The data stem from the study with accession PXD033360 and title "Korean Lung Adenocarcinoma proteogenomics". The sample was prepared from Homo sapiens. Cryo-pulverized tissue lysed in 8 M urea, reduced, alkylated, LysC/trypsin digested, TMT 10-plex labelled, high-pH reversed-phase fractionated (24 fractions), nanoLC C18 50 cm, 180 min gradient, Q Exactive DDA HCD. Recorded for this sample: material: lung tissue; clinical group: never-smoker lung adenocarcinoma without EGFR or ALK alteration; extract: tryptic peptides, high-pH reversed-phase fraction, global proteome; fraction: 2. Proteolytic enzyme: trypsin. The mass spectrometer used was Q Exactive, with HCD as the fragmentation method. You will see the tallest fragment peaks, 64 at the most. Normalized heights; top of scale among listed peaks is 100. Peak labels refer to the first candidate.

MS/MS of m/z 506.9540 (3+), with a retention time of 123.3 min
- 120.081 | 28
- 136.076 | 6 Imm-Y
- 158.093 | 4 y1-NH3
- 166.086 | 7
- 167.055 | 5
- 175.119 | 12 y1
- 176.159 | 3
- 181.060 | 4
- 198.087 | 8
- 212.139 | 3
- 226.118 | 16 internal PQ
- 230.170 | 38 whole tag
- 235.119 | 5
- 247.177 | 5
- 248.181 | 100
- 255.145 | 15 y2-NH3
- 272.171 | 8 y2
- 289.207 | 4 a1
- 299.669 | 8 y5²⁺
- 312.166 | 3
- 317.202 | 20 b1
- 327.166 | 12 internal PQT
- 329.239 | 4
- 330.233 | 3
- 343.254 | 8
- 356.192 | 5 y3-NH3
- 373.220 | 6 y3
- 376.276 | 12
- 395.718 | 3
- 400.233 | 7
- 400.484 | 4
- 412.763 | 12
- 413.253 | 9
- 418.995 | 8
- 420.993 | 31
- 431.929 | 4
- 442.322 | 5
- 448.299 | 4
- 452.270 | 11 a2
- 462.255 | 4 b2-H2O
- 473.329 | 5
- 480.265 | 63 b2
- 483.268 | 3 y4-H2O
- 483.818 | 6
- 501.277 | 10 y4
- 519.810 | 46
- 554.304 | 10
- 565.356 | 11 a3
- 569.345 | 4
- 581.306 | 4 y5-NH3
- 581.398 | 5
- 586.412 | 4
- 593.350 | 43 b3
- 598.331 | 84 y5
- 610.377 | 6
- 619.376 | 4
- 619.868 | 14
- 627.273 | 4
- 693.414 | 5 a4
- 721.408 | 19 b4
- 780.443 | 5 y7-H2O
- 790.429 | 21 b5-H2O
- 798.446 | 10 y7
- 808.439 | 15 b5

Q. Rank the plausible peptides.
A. (tmt)-SYIQSLPQTPR
Conf.: 99%
Other possibilities: none